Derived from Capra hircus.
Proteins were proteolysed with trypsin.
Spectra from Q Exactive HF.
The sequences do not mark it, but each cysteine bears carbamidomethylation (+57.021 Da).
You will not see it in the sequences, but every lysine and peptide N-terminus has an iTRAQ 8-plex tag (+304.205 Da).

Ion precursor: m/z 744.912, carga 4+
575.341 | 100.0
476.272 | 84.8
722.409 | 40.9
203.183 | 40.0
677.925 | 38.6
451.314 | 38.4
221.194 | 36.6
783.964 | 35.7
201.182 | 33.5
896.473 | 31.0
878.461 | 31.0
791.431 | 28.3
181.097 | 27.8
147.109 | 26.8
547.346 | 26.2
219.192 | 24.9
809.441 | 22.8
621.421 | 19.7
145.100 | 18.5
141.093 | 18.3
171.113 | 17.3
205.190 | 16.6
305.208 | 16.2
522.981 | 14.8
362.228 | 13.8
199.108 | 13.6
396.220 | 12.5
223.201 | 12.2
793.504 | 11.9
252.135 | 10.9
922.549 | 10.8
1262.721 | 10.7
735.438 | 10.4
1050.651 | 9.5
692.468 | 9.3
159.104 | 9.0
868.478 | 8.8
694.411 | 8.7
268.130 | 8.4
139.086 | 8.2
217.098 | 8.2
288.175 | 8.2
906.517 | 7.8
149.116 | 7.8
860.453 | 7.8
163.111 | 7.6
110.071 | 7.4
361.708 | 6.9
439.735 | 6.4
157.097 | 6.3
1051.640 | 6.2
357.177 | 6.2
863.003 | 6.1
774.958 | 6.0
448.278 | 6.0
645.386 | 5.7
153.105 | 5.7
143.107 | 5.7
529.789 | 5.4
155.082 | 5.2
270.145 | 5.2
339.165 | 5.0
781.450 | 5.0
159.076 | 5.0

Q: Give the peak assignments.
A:
159.08,int AS
171.11,int GL
181.10,int PT-H2O
199.11,int PT
252.14,int PTA-H2O
270.15,int PTA
357.18,int SPTA
362.23,b1
448.28,a2
451.31,y1
476.27,b2
522.98,y9³⁺
547.35,a3
575.34,b3
621.42,y3
645.39,int PN[Deamidated]K
677.93,y7²⁺
694.41,a4
722.41,b4
735.44,y8²⁺
774.96,y9-H2O²⁺
781.45,a5
783.96,y9²⁺
791.43,b5-H2O
793.50,y5
809.44,b5
863.00,y11²⁺
868.48,a6
878.46,b6-H2O
896.47,b6
906.52,y12²⁺
922.55,y6

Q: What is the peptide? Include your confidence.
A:
1. GNVFSSPTASGTPN[Deamidated]KETAGLK - 99%

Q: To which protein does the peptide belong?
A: Caldesmon 1 (A0A8C2NU39), residues 714 to 734 (not unique: other genes encoding it, 8).